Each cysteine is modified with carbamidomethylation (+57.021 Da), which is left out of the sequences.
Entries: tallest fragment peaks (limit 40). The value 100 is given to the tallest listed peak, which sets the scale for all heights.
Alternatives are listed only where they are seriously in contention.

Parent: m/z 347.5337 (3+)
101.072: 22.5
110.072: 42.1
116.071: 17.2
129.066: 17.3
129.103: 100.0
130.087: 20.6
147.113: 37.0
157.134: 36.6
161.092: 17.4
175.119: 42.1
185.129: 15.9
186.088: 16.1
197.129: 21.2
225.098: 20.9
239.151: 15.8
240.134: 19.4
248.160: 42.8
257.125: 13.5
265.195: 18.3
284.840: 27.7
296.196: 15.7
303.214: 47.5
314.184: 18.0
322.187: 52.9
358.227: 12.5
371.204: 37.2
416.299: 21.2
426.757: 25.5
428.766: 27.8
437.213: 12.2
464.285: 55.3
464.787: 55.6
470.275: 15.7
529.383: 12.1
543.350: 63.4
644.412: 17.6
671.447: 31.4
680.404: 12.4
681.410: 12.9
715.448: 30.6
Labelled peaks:
- 175.12: y1
- 303.21: y2
- 416.30: y3
- 529.38: y4
- 265.20: y4^2+
- 644.41: y5
- 715.45: y6
- 358.23: y6^2+
- 426.76: y7^2+
- 284.84: y7^3+
- 470.28: y8^2+
- 161.09: a2
- 437.21: HADL internal
- 110.07: imm H
Leading candidate: TSHADLIKR, near certain, 99%
Formula: C44H77N15O14
Monoisotopic mass: 1039.5774 Da
Precursor mass error: +1.8 ppm
Share of listed intensity explained: 30%
Bonds covered: 8 of 8
From protein: ATP synthase subunit alpha 1 (atpA1, Q2STE7)
Residues: 477-485

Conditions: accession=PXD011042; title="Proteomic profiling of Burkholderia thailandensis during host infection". Species listed for the study: Homo sapiens and Burkholderia thailandensis. The study applies BONCAT labelling (azidonorleucine incorporated through an engineered methionyl-tRNA synthetase, then biotin click chemistry and streptavidin enrichment) to Burkholderia thailandensis. It profiles the bacterial proteome during infection of A549 human lung epithelial cells and compares it with bacterial monoculture in LB. Input lysates and enriched eluates were analysed, with three biological replicates per condition for the quantitative comparison. Recorded for this sample: extract: total lysate (input); fraction: gel band 9. Proteolytic enzyme: trypsin. The experiment used Q Exactive as its mass spectrometer.